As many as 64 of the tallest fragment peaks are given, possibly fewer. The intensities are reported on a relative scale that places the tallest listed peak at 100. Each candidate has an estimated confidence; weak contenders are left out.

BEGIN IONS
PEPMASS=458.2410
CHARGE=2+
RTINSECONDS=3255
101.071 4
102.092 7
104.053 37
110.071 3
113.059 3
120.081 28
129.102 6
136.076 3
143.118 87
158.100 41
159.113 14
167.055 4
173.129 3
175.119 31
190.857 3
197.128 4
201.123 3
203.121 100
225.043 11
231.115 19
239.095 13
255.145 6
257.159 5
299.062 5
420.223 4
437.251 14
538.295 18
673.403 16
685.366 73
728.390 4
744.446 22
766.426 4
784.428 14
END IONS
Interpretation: MVFTYVR (99%)
Modified residues: none | Calculated mass: 914.4684 Da | Error: -1.0 ppm | Explained intensity: 57% | Cleavages seen: 5 of 6 | Residues the ladder does not order: Y5-V6
Interpreted peaks:
175.119	y1
437.251	y3
538.295	y4
685.366	y5
784.428	y6
231.115	b2
257.159	y2-NH3
420.223	y3-NH3
766.426	y6-H2O
203.121	a2
104.053	imm(M)
120.081	imm(F)
136.076	imm(Y)

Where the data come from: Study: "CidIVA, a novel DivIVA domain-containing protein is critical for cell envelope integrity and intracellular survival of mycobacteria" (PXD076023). The sample: organism: Mycobacterium smegmatis; material: cell lysate immunoprecipitate; treatment: anti-FLAG pull-down; time: 12 h growth. Enzyme used for proteolysis: trypsin. Peptides were fragmented with HCD and the spectra were recorded on orbitrap.